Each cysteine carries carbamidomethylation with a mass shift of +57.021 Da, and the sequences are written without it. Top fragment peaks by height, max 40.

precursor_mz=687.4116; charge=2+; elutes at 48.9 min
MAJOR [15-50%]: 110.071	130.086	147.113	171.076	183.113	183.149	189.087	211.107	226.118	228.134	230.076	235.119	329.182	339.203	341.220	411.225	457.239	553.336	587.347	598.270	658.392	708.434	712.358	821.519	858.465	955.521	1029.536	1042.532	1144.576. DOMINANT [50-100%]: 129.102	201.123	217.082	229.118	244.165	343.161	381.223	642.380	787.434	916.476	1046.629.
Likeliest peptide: VEVPQITLIPHK
Estimated probability: 99%
Chemical formula: C64H108N16O17 | Monoisotopic mass: 1372.8078 Da | Precursor mass error: +0.6 ppm | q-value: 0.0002 | Protein match: Farnesol dehydrogenase (724721, A0A7M7G1U9) | Residues: 234-245 | Observed mass: 1372.809 Da | Residues whose order the peaks leave open: V1-E2, P4-Q5, T7-I9, P10-H11
Assigned peaks:
* 229.118 = b2
* 381.223 = y3
* 201.123 = a2
* 129.102 = y1-H2O
* 1046.629 = y9
* 147.113 = y1
* 110.071 = imm(H)
* 130.086 = y1-NH3
* 708.434 = y6
* 339.203 = int PQI
* 211.107 = b2-H2O
* 821.519 = y7

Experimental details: The biological material was derived from Apis mellifera. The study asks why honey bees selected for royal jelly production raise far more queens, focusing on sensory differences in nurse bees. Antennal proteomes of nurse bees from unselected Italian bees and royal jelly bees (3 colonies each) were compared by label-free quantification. Digested with trypsin. Acquired on Q Exactive.